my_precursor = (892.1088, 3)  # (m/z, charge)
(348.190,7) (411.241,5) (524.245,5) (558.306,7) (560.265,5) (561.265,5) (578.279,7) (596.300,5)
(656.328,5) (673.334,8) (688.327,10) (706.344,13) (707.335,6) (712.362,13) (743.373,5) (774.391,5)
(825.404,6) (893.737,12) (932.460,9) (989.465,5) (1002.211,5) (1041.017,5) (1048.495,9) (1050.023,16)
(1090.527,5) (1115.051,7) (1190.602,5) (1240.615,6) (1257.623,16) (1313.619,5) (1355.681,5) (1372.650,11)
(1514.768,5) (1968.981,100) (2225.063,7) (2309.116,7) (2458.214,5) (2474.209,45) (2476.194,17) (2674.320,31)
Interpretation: TVFTEQPTWVIDPIDGTTN(deam)FVHR (confident, 98%)
Mods: deamidation on N19; Chemical formula: C122H180N30O38; Cleavages seen: 15 of 22; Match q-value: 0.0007; Protein match: Inositol-1-monophosphatase (Impa1, Q924B0); Location: 79-101; Species: Mus musculus; Stretches of unproven order: T1-V2, T4-E5, P7-W9, G16-T17, V21-R23
Fragment matches: 348.190 b3, 411.241 y3, 524.245 y9++, 558.306 y4, 560.265 b5-H2O, 578.279 b5, 656.328 y5-NH3, 673.334 y5, 688.327 b6-H2O, 706.344 b6, 712.362 PTWVID internal, 743.373 y13++, 774.391 y6, 825.404 y21+++, 932.460 y8, 1090.527 b9, 1240.615 y11-NH3, 1257.623 y11, 1372.650 y12, 1514.768 b13, 1968.981 y17, 2309.116 y20-H2O, 2474.209 y21, 2674.320 parent

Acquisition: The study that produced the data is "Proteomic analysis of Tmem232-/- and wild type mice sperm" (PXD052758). Derived from Mus musculus. Conditions of this sample: material: sperm from caudal epididymis; time: 8 weeks old; multiplexed genotypes: Tmem232 knockout and wild type. Enzymatic digestion was performed using trypsin. The peptides were measured on timsTOF Pro. The peak lists were processed by MaxQuant, which moves fragments of known charge to their 1+ m/z.